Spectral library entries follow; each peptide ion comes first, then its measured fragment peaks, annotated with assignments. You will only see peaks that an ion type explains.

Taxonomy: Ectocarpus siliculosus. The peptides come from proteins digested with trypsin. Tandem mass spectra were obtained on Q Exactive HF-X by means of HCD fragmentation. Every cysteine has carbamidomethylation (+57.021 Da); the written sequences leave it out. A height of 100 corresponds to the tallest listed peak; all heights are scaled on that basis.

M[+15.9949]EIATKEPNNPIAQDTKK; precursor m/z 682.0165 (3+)
• 147.113 28 (y1)
• 230.150 18 (int TK)
• 249.091 82 (a2)
• 259.074 19 (b2-H2O)
• 277.086 64 (b2)
• 326.174 16 (b3-CH4SO)
• 362.174 14 (a3)
• 376.255 16 (y3)
• 390.171 72 (b3)
• 430.228 24 (int ATKE)
• 450.761 41 (y8^2+)
• 672.336 24 (b6-H2O)
• 676.349 16 (parent-NH3^3+)
• 690.379 82 (y6)
• 792.426 18 (y14^2+)
• 803.460 19 (y7)
• 827.943 50 (y15^2+)
• 884.474 27 (y16^2+)
• 900.518 100 (y8)
• 1030.484 14 (b9)
• 1225.648 52 (y11)
Estimated confidence: near certain, 99%

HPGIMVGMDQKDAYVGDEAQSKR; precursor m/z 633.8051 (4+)
• 175.119 100 (y1)
• 235.121 76 (b2)
• 268.167 17 (int PGI)
• 295.177 17 (y5^2+)
• 350.692 17 (y6-H2O^2+)
• 359.697 14 (y6^2+)
• 390.247 30 (y3)
• 445.722 21 (y8^2+)
• 518.312 30 (y4)
• 536.265 15 (b5)
• 589.350 38 (y5)
• 599.540 17 (y22^4+)
• 629.298 25 (parent-H2O^4+)
• 629.550 21 (parent-NH3^4+)
• 690.826 20 (b13^2+)
• 692.355 22 (b7)
• 718.378 26 (y6)
• 733.867 16 (y13^2+)
• 772.357 15 (b14^2+)
• 799.056 15 (y22^3+)
• 833.405 19 (y7)
• 890.433 95 (y8)
• 938.425 15 (b9)
• 949.441 30 (y17^2+)
• 989.503 26 (y9)
• 1066.480 15 (b10)
Estimated confidence: near certain, 99%